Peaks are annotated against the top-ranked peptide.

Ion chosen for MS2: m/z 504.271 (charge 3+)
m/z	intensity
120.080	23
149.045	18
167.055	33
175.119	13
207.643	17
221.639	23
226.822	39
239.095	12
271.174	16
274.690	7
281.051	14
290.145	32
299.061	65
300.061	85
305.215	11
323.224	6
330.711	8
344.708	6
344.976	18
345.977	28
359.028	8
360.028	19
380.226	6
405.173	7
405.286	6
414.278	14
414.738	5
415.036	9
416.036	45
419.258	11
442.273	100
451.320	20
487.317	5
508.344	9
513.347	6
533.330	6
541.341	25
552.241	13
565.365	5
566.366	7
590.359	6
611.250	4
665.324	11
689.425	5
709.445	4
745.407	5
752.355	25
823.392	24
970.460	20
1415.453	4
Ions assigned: 175.12 [y1 +R], 290.15 [y2 +D], 405.17 [y3 +N[Deamidated]], 552.24 [y4 +F], 665.32 [y5 +L], 752.36 [y6 +S], 823.39 [y7 +A], 970.46 [y8 +F], 442.27 [b1 +[TMTpro]-H], 221.64 [b1(2+)], 541.34 [b2 +V], 271.17 [b2(2+)], 344.71 [b3(2+) +F], 380.23 [b4(2+) +A], 414.74 [b5-H2O(2+)], 414.28 [a1], 513.35 [a2], 120.08 [F immonium], 305.22 [cleaved tag]
What it could be:
  [TMTpro]-HVFASLFN[Deamidated]DR (firm)
Calculated mass: 1509.7901 Da; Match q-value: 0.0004; Neutral mass: 1509.791 Da

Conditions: Protein cleavage by trypsin. Recorded on Orbitrap Fusion Lumos.